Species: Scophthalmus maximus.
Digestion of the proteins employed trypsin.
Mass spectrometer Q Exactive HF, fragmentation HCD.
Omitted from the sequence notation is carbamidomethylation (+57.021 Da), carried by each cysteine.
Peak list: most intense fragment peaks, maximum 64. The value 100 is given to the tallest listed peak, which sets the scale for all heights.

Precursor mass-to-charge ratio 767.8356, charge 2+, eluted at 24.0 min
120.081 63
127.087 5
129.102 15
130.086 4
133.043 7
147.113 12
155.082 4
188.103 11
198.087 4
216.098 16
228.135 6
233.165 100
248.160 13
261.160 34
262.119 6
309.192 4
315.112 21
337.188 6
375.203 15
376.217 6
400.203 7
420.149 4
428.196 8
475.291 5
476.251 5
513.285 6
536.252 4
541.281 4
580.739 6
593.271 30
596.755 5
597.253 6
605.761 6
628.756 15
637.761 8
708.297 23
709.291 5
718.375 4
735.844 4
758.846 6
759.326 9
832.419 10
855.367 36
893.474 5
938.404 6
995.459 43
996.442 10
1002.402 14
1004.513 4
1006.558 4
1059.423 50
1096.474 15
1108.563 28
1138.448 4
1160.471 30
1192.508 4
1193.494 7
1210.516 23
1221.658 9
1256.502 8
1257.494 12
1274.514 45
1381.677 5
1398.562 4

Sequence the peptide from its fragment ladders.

Precursor: m/z 767.8356; charge: 2+; neutral mass: 1533.657 Da.

We read the y series from the C-terminus, starting from water plus a proton (19.018):
y1 147.113: +128.095 = K
y2 248.160: +101.047 = T
y3 376.217: +128.057 = Q
y4 536.252: +160.035 = C(+57.02)
y5 593.271: +57.019 = G
y6 708.297: +115.026 = D
y7 855.367: +147.070 = F
y8 1002.402: +147.035 = M(+15.99)
y9 1059.423: +57.021 = G
y10 1160.471: +101.048 = T
y11 1274.514: +114.043 = N
Whole peptide (MH+) minus the last y ion: 260.15 = a gap consistent with F + L/I

b ions: N-terminus first, starting mass one proton (1.007):
b2 261.160: +260.153 = a gap consistent with F + L/I
b3 375.203: +114.043 = N
b4 476.251: +101.048 = T

From these steps alone: [gap 260.153]NTGM[Oxidation]FDGCQTK.

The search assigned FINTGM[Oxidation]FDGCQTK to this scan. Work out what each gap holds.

260.153: FI, 260.152 by calculation
Its calculated mass is 1533.659 Da, and the precursor gives 1533.657.

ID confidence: 0.99
Interpreted peaks:
233.17 a2
120.08 F immonium
1059.42 y9
1274.51 y11
855.37 y7
261.16 b2
593.27 y5
1160.47 y10
1210.52 y11-CH4SO
708.30 y6
216.10 internal NT
375.20 b3
1096.47 y10-CH4SO
129.10 y1-H2O
628.76 y11-H2O 2+
1002.40 y8
248.16 y2
147.11 y1
1257.49 y11-NH3
188.10 internal NT-CO
759.33 p-NH3 2+
637.76 y11 2+
1256.50 y11-H2O
133.04 C(cam) immonium
938.40 y8-CH4SO
605.76 y11-CH4SO 2+
580.74 y10 2+
376.22 y3
228.14 internal IN
476.25 b4
130.09 y1-NH3
536.25 y4
198.09 internal NT-H2O